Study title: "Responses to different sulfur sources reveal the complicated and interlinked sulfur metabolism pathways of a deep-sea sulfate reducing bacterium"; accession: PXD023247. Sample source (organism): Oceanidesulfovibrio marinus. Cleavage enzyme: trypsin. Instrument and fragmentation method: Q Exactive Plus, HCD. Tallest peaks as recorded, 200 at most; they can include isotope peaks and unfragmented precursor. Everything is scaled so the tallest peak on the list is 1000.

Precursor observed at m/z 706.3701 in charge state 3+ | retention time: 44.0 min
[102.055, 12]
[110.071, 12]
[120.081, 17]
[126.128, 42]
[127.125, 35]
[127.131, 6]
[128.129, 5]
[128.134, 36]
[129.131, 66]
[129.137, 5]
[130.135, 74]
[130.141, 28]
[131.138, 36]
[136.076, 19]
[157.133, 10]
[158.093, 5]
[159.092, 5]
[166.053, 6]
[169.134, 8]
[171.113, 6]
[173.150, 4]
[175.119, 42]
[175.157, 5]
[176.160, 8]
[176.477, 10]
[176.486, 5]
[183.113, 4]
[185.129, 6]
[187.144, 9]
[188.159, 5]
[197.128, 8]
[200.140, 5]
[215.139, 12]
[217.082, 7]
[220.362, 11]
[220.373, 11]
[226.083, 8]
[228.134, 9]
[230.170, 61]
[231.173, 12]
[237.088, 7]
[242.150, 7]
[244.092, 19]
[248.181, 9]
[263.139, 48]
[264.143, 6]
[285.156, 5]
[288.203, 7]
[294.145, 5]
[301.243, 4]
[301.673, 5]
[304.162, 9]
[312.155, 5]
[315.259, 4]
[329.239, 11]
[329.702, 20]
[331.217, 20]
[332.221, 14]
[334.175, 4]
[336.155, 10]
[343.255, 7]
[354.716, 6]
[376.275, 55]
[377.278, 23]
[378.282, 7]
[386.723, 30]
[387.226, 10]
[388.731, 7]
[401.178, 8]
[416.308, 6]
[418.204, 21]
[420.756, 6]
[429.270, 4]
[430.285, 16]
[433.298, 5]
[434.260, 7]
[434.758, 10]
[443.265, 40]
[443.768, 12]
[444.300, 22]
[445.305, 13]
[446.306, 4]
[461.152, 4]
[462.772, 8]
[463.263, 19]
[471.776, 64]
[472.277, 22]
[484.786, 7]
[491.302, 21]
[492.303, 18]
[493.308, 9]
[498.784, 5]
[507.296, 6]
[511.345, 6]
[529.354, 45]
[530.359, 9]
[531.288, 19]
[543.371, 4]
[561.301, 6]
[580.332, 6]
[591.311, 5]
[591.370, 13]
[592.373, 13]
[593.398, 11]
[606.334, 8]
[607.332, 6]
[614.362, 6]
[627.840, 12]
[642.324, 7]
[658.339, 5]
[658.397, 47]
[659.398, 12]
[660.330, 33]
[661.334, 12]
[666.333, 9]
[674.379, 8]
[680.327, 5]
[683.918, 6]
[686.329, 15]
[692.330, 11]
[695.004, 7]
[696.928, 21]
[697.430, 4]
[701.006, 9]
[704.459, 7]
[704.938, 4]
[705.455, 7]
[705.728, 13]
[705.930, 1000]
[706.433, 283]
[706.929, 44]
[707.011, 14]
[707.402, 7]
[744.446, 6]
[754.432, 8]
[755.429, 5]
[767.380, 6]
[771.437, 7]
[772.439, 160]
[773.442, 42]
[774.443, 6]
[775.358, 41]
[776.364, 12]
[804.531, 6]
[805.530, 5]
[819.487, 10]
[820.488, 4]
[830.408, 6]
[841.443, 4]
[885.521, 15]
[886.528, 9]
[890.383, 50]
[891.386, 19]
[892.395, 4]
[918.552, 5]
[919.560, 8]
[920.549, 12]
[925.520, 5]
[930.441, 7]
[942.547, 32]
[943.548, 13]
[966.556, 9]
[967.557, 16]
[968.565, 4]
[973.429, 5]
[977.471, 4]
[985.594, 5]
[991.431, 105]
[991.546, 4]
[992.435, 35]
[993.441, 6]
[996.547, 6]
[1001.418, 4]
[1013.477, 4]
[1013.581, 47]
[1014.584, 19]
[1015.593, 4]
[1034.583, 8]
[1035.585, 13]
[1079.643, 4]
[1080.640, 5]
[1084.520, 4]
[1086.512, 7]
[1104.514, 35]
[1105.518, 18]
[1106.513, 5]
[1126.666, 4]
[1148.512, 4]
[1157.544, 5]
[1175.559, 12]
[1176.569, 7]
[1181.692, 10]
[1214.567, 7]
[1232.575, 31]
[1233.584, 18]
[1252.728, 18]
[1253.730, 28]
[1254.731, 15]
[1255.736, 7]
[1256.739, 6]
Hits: {"[+229.1629]-VTVENLGALTDDELNER": "very strong, 99%"}
PTMs: a TMT 6/10/11-plex tag on the N-terminus
Molecular formula: C86[13C]4H150N23[15N]O34
Calculated monoisotopic mass: 2116.0851 Da
Precursor error: +1.6 ppm
Matched intensity: 39%
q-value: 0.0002
Observed mass: 2116.088 Da
Order taken from the database: none
Assigned peaks: 175.119 = y1 | 304.162 = y2 | 418.204 = y3 | 531.288 = y4 | 660.330 = y5 | 775.358 = y6 | 890.383 = y7 | 991.431 = y8 | 1104.514 = y9 | 1175.559 = y10 | 1232.575 = y11 | 329.239 = b1 | 430.285 = b2 | 529.354 = b3 | 658.397 = b4 | 772.439 = b5 | 885.521 = b6 | 942.547 = b7 | 1013.581 = b8 | 1126.666 = b9 | 158.093 = y1-NH3 | 401.178 = y3-NH3 | 642.324 = y5-H2O | 973.429 = y8-H2O | 1086.512 = y9-H2O | 1157.544 = y10-H2O | 1214.567 = y11-H2O | 511.345 = b3-H2O | 754.432 = b5-H2O | 925.520 = b7-NH3 | 996.547 = b8-NH3 | 301.243 = a1 | 744.446 = a5 | 157.133 = internal AL-CO | 171.113 = internal LG | 185.129 = internal AL | 187.144 = internal LT-CO | 197.128 = internal LT-H2O | 200.140 = internal NL-CO | 215.139 = internal LT | 217.082 = internal TD | 226.083 = internal EN-H2O | 228.134 = internal NL | 242.150 = internal LGA | 244.092 = internal EN | 285.156 = internal NLG | 461.152 = internal TDDE | 102.055 = imm(E) | 230.170 = whole tag | 126.128 = reporter ion | 127.125 = reporter ion | 127.131 = reporter ion | 128.129 = reporter ion | 128.134 = reporter ion | 129.131 = reporter ion | 129.137 = reporter ion | 130.135 = reporter ion | 130.141 = reporter ion | 131.138 = reporter ion | 231.173 = whole tag isotope | 530.359 = b3 isotope | 659.398 = b4 isotope | 661.334 = y5 isotope | 773.442 = b5 isotope | 774.443 = b5 2nd isotope | 776.364 = y6 isotope | 886.528 = b6 isotope | 891.386 = y7 isotope | 892.395 = y7 2nd isotope | 943.548 = b7 isotope | 992.435 = y8 isotope | 993.441 = y8 2nd isotope | 1014.584 = b8 isotope | 1015.593 = b8 2nd isotope | 1105.518 = y9 isotope | 1106.513 = y9 2nd isotope | 1176.569 = y10 isotope | 1233.584 = y11 isotope